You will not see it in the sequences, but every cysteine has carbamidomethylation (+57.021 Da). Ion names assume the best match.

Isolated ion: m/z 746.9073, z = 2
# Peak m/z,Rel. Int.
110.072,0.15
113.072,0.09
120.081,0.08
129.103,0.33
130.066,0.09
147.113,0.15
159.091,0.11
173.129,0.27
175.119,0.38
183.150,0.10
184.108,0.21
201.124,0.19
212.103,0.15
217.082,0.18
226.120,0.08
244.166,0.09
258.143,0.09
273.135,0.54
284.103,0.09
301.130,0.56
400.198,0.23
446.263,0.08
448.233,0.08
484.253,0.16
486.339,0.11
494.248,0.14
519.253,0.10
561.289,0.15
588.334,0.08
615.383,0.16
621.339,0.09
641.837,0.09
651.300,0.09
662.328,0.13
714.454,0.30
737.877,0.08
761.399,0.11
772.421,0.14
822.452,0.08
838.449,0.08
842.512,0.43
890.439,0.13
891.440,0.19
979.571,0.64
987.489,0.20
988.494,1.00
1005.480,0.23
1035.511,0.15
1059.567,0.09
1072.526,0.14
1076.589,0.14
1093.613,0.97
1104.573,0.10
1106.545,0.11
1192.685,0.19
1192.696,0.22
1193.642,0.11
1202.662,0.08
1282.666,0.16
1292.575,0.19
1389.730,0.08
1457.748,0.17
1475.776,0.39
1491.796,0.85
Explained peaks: {"175.119": "y1 +R", "486.339": "y4 +VIV", "615.383": "y5 +E", "714.454": "y6 +V", "842.512": "y7 +Q", "979.571": "y8 +H", "1093.613": "y9 +N", "1192.685": "y10 +V", "301.130": "b2 +NW", "400.198": "b3 +V", "651.300": "b5 +NH", "1106.545": "b9", "1076.589": "y9-NH3", "588.334": "y10-NH3^2", "284.103": "b2-NH3", "273.135": "a2", "110.072": "Imm-H", "159.091": "Imm-W"}
Proposed peptide: NWVNHQVEVIVR
Conf.: 99%
Calculated mass: 1491.7946 Da
Precursor error: +3.6 ppm
Intensity explained: 39%
Cleavages seen: 9 of 11
Source protein: DNA gyrase subunit A (gyrA2, A0ABY3Z2N0)
Location: 377-388
Species: Streptomyces rimosus
Measured neutral mass: 1491.800 Da

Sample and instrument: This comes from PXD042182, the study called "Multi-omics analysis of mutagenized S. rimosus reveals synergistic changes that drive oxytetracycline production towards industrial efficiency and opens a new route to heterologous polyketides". Derived from Streptomyces rimosus subsp. rimosus. Sample conditions: material: cells. The protein sample was treated with trypsin for digestion. The instrument in this experiment was Q Exactive HF. Multiply charged fragments may be listed at their singly charged m/z, since the data were charge-deconvoluted.